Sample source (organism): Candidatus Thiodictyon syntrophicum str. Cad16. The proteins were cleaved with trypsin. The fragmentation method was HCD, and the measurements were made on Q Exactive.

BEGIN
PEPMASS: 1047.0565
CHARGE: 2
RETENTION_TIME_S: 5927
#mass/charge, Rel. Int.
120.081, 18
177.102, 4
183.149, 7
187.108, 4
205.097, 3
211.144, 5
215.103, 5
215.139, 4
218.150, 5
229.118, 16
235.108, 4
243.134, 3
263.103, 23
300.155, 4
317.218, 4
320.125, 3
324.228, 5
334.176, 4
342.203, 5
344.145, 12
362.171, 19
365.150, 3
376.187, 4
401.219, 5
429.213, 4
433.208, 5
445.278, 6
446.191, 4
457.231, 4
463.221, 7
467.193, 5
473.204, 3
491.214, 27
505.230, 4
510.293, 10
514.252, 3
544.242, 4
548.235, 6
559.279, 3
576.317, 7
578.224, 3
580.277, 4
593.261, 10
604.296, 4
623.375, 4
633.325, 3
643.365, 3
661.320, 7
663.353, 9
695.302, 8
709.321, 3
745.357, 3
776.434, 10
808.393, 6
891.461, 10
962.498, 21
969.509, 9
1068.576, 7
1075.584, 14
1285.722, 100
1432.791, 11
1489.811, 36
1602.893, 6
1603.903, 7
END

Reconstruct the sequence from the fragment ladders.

The precursor has m/z 1047.0565 and charge 2+, which gives a neutral mass of 2092.098 Da.

y ladder from the C-terminus, baseline water + proton = 19.018:
y2 218.150: +199.132 = perhaps A + K (order unknown)
y3 317.218: +99.068 = V
y4 445.278: +128.060 = Q
y5 576.317: +131.039 = M
y6 663.353: +87.036 = S
y7 776.434: +113.081 = L/I
y8 891.461: +115.027 = D
y9 962.498: +71.037 = A
y10 1075.584: +113.086 = L/I
y12 1285.722: +210.138 = perhaps L/I + P (order unknown)
y13 1432.791: +147.069 = F
y14 1489.811: +57.020 = G
y15 1602.893: +113.082 = L/I
Step from the last y ion to MH+: 490.21 = unidentified residues

We read the b series from the N-terminus, starting from a proton (1.007):
b2 263.103: +262.096 = perhaps D + F, or M + M (order unknown)
b3 362.171: +99.068 = V
b4 491.214: +129.043 = E
b5 604.296: +113.082 = L/I
b6 661.320: +57.024 = G
b7 808.393: +147.073 = F

From these steps alone: (262.096 Da)VELGF(210.138 Da)LADLSMQV(199.132 Da). Mass does not tell L from I, so L stands for either.

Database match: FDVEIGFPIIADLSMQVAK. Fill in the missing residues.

FD accounts for the 262.096 gap (calc. 262.095).
PI accounts for the 210.138 gap (calc. 210.137).
AK accounts for the 199.132 gap (calc. 199.132).
The peptide's calculated mass is 2092.091 Da.

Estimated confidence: very high
Fragment annotation: 218.150 -> y2 | 317.218 -> y3 | 445.278 -> y4 | 576.317 -> y5 | 663.353 -> y6 | 776.434 -> y7 | 891.461 -> y8 | 962.498 -> y9 | 1075.584 -> y10 | 1285.722 -> y12 | 643.365 -> y12^2+ | 1432.791 -> y13 | 1489.811 -> y14 | 1602.893 -> y15 | 263.103 -> b2 | 362.171 -> b3 | 491.214 -> b4 | 604.296 -> b5 | 661.320 -> b6 | 808.393 -> b7 | 473.204 -> b4-H2O | 235.108 -> a2 | 334.176 -> a3 | 463.221 -> a4 | 633.325 -> a6 | 177.102 -> int(GF-CO) | 183.149 -> int(PI-CO) | 187.108 -> int(DV-CO) | 205.097 -> int(GF) | 211.144 -> int(PI) | 215.103 -> int(DV) | 215.139 -> int(EI-CO) | 229.118 -> int(VE) | 243.134 -> int(EI) | 300.155 -> int(EIG) | 324.228 -> int(PII) | 342.203 -> int(VEI) | 344.145 -> int(DVE) | 457.231 -> int(DVEI) | 510.293 -> int(PIIAD) | 623.375 -> int(PIIADL) | 120.081 -> imm. F | 1603.903 -> y15 iso1